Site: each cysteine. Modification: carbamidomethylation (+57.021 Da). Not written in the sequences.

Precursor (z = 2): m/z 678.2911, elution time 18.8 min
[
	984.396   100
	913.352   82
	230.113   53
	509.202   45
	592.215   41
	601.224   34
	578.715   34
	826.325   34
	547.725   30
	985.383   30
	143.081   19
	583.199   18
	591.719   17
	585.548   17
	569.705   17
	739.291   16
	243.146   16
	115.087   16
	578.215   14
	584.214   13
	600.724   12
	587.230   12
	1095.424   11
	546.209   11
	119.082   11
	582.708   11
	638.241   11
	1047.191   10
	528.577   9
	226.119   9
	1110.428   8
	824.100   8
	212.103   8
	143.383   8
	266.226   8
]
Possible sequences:
1. AATQASSTESCDK - 0.99
PTMs: only the fixed ones | Molecular formula: C51H86N16O25S | Share of listed intensity explained: 55% | Cleavages seen: 7 of 12 | Source protein: Lamina-associated polypeptide 2, isoforms alpha/zeta (Tmpo, Q61033) | Location: 550-562 | Protein's organism: Mus musculus | Precursor neutral mass: 1354.568 Da | Residues whose order the peaks leave open: T3-Q4, S10-K13
Peaks accounted for: 509.202 [y4], 638.241 [y5], 739.291 [y6], 826.325 [y7], 913.352 [y8], 984.396 [y9], 143.081 [b2], 1095.424 [y10-17], 547.725 [y10-18^2], 226.119 [b3-18], 115.087 [a2], 212.103 [int(TQ-18)], 230.113 [int(TQ)]

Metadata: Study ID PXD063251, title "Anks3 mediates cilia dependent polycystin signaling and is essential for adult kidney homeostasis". The analysed material came from Mus musculus. Experimental condition: strain: Pkd1 flox/flox; Pax8rtTA; TetOCre; material: primary kidney cell culture; extract: anti-Anks3 immunoprecipitate, 75 kDa gel band. Cleaved with trypsin. Acquired on Q Exactive Plus.